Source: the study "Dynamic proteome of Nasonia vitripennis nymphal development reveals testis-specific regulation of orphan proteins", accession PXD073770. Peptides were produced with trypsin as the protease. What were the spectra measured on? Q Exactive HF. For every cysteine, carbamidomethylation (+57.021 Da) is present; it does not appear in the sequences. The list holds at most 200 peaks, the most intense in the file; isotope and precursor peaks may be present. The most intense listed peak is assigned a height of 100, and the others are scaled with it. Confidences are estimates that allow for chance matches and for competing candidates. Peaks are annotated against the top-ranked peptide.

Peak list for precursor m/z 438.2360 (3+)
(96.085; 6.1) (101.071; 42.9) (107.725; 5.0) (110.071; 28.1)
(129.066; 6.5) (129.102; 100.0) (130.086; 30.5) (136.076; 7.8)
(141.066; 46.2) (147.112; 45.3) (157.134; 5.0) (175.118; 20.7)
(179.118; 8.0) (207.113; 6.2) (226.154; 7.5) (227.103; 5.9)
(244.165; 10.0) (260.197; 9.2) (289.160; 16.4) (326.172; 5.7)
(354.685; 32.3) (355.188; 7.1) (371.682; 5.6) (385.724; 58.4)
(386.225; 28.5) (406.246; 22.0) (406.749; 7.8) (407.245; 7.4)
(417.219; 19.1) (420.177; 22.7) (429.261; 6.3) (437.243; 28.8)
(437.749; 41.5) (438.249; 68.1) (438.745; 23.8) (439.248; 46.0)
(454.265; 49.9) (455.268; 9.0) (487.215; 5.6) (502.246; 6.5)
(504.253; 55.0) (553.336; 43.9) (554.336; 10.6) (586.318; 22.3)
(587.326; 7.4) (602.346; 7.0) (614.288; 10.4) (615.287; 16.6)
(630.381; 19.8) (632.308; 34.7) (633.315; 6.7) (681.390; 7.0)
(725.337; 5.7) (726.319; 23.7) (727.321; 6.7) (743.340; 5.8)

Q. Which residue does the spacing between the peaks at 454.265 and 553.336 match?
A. gap=99.071; residue=valine (V); residue mass=99.068

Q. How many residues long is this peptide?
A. Residue count: 11.

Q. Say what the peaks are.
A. 175.118 = y1+; 289.160 = y2+; 417.219 = y3+; 504.253 = y4+; 632.308 = y5+; 226.154 = b2+; 454.265 = b4+; 553.336 = b5+; 681.390 = b6+; 615.287 = y5-NH3+; 743.340 = y6-NH3+; 371.682 = y6-H2O++; 326.172 = internal PEV; 101.071 = Imm-Q; 455.268 = b4+ isotope; 554.336 = b5+ isotope; 633.315 = y5+ isotope

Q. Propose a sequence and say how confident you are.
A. KPEVVQQSQNR (prob. 0.99)

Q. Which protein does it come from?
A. Enhancer of mRNA-decapping protein 3 (100115104, A0A7M7IW30), residues 188 to 198.